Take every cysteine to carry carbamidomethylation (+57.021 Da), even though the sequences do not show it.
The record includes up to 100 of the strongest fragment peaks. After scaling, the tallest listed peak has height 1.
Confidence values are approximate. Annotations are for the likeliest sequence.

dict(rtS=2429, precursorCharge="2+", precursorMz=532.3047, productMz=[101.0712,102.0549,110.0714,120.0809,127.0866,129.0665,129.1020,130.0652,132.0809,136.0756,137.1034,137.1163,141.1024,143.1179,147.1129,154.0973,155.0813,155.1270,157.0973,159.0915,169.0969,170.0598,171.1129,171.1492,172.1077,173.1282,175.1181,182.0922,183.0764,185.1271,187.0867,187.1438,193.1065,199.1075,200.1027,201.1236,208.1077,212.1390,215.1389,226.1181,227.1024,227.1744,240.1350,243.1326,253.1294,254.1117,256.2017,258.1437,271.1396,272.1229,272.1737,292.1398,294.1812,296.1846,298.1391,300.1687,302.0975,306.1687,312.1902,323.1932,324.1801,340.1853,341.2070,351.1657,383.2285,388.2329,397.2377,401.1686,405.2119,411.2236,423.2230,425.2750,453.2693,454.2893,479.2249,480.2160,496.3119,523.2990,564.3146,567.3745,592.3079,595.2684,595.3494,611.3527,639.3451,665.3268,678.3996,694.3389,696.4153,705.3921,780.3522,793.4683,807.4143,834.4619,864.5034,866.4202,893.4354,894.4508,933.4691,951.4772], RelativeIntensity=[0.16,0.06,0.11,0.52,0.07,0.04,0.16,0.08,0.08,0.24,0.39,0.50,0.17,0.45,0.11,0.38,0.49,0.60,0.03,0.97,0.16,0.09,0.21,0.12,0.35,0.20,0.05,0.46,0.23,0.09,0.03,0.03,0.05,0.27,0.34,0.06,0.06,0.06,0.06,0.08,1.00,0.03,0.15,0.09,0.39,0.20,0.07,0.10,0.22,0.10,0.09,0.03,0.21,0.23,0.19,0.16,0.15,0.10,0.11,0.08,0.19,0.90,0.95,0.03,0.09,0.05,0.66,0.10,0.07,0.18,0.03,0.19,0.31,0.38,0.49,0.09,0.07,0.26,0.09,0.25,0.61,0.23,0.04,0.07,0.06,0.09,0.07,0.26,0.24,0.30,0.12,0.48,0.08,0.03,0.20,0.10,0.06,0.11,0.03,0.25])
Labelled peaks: y1 at 155.1270 | y2 at 341.2070 | y3 at 454.2893 | y4 at 567.3745 | y5 at 696.4153 | y6 at 793.4683 | y6++ at 397.2377 | y7 at 864.5034 | b2 at 200.1027 | b3 at 271.1396 | y1-H2O at 137.1163 | y2-H2O at 323.1932 | y2-NH3 at 324.1801 | y5-H2O at 678.3996 | y6-H2O++ at 388.2329 | b2-H2O at 182.0922 | b2-NH3 at 183.0764 | b3-H2O at 253.1294 | b3-NH3 at 254.1117 | b4-NH3 at 351.1657 | b5-H2O at 479.2249 | b6-H2O at 592.3079 | b7-H2O at 705.3921 | a1 at 101.0712 | a2 at 172.1077 | precursor-H2O++ at 523.2990 | int AP-CO at 141.1024 | int AP at 169.0969 | int PE-CO at 199.1075 | int EI-CO at 215.1389 | int PE at 227.1024 | int II at 227.1744 | int AAP at 240.1350 | int EI at 243.1326 | int IW-CO at 272.1737 | int APE at 298.1391 | int IW at 300.1687 | int PEI at 340.1853 | int APEI at 411.2236 | int PEII at 453.2693 | int PEIIW at 639.3451 | immonium E at 102.0549 | immonium W at 159.0915
Possible peptides:
  QAAPEIIWK(+8) (99%)
Chemical formula: C44[13C]6H78N10[15N]2O13 | Calculated monoisotopic mass: 1062.5953 Da | Intensity explained: 64% | Backbone bonds with an ion: 7 of 8 | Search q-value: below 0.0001 | Protein's organism: Homo sapiens | Residues whose order the peaks leave open: Q1-A2

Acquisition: The biological source of the sample is Homo sapiens. SILAC-labelled 293T nuclear extract; pull-down with biotinylated H2A or H2AK119ub1 mononucleosomes on streptavidin beads; light and heavy eluates combined, in-gel digested; nano-LC-MS/MS on Easy nLC 1000 with Q Exactive. Experimental condition: strain: HEK293T; material: nuclear extract pull-down; extract: mononucleosome pull-down, in-gel digest; bait: H2AK119ub1 mononucleosome and unmodified H2A mononucleosome mixed. The proteins were cleaved with trypsin. MS/MS on Q Exactive, fragmentation by HCD.